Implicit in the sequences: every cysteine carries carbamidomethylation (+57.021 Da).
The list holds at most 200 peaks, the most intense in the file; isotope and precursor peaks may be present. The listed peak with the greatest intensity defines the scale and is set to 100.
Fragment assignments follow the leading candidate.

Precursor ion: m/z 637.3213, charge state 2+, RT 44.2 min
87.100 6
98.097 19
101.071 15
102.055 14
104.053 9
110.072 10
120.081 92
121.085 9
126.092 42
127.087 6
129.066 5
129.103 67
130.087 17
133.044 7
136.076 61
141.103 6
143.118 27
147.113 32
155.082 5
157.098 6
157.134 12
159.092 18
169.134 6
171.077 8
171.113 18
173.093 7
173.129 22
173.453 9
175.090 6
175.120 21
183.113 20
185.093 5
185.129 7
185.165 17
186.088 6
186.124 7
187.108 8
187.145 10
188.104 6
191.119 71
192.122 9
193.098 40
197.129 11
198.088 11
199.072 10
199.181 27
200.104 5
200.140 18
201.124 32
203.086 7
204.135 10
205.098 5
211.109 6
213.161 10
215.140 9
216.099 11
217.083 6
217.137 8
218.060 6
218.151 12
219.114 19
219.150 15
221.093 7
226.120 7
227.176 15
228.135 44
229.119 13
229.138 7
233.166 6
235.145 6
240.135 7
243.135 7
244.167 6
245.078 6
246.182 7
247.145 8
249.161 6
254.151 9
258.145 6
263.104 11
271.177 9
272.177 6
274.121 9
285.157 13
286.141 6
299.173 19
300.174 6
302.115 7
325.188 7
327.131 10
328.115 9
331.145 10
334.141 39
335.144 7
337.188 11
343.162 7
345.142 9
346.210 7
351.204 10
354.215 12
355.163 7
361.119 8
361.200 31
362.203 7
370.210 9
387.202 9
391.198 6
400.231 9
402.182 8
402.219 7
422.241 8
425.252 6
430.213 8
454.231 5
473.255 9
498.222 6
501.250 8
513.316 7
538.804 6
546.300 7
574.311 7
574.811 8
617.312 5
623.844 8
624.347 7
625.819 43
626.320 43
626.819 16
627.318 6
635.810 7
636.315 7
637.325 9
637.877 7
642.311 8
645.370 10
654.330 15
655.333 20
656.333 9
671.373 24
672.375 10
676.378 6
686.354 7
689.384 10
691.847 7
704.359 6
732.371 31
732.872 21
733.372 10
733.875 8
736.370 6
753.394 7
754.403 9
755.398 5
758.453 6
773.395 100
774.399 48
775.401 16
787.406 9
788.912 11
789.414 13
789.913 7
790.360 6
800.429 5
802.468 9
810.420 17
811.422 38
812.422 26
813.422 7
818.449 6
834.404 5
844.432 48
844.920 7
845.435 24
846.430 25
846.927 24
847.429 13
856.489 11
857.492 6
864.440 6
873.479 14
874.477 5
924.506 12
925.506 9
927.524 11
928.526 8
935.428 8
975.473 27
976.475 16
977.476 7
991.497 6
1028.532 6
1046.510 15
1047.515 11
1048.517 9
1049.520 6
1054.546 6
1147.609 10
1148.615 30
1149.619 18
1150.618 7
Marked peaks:
175.12,y(1) +R
361.20,y(2) +W
773.40,y(6)
387.20,y(6)(2+)
844.43,y(7) +A
975.47,y(8) +M
1046.51,y(9) +A
129.07,b(2) +AG
228.14,b(3) +V
299.17,b(4) +A
430.21,b(5) +M
501.25,b(6) +A
101.07,a(2)
200.14,a(3)
271.18,a(4)
402.22,a(5)
473.26,a(6)
637.33,precursor(2+)
274.12,internal AMA
104.05,imm M
159.09,imm W
229.14,b(3) M+1
300.17,b(4) M+1
362.20,y(2) M+1
774.40,y(6) M+1
775.40,y(6) M+2
845.44,y(7) M+1
976.48,y(8) M+1
977.48,y(8) M+2
1047.52,y(9) M+1
1048.52,y(9) M+2
1049.52,y(9) M+3
What it could be: {"AGVAMAPVTDWR": "firm, 99%"}
Intensity explained: 22% | Backbone bonds with an ion: 7 of 11 | Neutral mass: 1272.628 Da

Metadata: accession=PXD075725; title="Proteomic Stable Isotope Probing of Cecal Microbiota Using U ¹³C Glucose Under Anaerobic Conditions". Sample details: organism: mouse cecal microbiota; treatment: 100% U-13C glucose labelling; medium: deoxygenated M9 medium with 0.3 g/L sodium thioglycolate; setting: anaerobic incubation. Digestion protease: trypsin. Measured on Orbitrap Fusion Lumos (HCD).